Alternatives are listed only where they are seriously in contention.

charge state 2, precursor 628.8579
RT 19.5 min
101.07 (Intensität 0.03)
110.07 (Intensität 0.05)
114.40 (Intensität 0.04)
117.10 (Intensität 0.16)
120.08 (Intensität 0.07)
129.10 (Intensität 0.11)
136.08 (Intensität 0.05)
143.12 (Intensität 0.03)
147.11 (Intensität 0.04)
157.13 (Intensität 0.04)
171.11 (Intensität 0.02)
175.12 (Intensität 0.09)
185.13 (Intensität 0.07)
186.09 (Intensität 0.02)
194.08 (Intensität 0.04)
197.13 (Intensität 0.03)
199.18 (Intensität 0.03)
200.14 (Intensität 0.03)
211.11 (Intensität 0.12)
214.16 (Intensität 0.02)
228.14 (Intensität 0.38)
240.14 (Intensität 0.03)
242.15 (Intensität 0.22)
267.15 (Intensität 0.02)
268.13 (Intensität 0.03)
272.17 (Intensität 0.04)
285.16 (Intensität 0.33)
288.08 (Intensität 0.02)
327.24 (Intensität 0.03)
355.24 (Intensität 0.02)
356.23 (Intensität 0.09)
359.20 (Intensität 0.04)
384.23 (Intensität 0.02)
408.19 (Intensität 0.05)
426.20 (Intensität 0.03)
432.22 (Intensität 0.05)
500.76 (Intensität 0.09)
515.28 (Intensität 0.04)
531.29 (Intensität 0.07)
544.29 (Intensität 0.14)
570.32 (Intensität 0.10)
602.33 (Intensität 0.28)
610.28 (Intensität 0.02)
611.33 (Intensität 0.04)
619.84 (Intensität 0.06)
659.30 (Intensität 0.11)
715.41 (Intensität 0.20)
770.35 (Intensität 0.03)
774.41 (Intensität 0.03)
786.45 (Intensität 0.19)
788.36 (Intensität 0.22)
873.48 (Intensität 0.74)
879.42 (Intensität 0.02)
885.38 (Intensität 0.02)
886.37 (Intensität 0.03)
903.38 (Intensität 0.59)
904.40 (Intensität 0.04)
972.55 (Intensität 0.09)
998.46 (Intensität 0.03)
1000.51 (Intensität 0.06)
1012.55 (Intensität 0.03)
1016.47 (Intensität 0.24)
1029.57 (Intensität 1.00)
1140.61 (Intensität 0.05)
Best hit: VQGVSAIAVQER
Probability: 0.90
Competing matches: n/a
Chemical formula: C53H93N17O18
Error: +10.2 ppm
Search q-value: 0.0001
Precursor neutral mass: 1255.701 Da
Order not fixed by the main ion series: V1-Q2, Q10-E11
Fragment matches:
- immonium Q, 101.07
- int(AV-CO), 143.12
- int(AI-CO), 157.13
- int(AV), 171.11
- y1, 175.12
- int(AI), 185.13
- int(QG), 186.09
- a2, 200.14
- b2-NH3, 211.11
- b2, 228.14
- b3-H2O, 267.15
- b3-NH3, 268.13
- b3, 285.16
- int(AIAV), 355.24
- a4, 356.23
- b4, 384.23
- y3, 432.22
- y4, 531.29
- y11-H2O^2, 570.32
- y5, 602.33
- y6, 715.41
- y7, 786.45
- y8, 873.48
- y9, 972.55
- y10-NH3, 1012.55
- y10, 1029.57
- y11-NH3, 1140.61

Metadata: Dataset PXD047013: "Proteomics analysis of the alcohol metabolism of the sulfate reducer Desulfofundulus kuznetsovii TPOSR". Source species: Desulfofundulus sp. TPOSR. Protease for the digest: trypsin. The mass spectrometer used was Orbitrap Exploris 480, with HCD as the fragmentation method.